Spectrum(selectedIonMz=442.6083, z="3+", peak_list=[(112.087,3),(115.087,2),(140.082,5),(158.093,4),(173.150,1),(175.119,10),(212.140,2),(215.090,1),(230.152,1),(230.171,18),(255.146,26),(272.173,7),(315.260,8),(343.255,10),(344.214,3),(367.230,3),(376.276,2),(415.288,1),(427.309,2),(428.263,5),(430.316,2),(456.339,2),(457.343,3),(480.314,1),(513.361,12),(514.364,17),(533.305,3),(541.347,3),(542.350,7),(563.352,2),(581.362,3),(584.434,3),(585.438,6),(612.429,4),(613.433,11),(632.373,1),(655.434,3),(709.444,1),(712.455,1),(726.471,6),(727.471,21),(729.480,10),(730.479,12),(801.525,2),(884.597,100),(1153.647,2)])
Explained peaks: 175.119 -> y1, 533.305 -> y5, 632.373 -> y6, 367.230 -> b1, 480.314 -> b2, 581.362 -> b3, 158.093 -> y1-NH3, 428.263 -> y4-H2O, 563.352 -> b3-H2O, 112.087 -> immonium R-NH3, 230.171 -> tag ion
Likeliest peptide: [TMT6plex]-HLTIVSLASR
Estimated probability: 0.90
Mods: a TMT 6/10/11-plex tag on the N-terminus
Theoretical neutral mass: 1324.8030 Da
Precursor error: +0.1 ppm
Intensity explained: 15%
From protein: COP9 signalosome complex subunit 7b (COPS7B, Q9H9Q2)
Residues: 98-107
Neutral mass: 1324.803 Da

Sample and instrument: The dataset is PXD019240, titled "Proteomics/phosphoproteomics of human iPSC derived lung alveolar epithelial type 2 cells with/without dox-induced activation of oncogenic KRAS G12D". Origin (species): Homo sapiens. Conditions of this sample: strain: iPSC line with NKX2-1 GFP and SFTPC tdTomato reporters; material: iPSC-derived alveolar epithelial type 2 cells; genotype: doxycycline-inducible KRAS G12D in AAVS1; extract: whole proteome; tmt mix: doxycycline vs vehicle. Proteins were cut into peptides with trypsin. Instrument for these spectra: Q Exactive HF-X. The peak lists were processed by MaxQuant, which moves fragments of known charge to their 1+ m/z.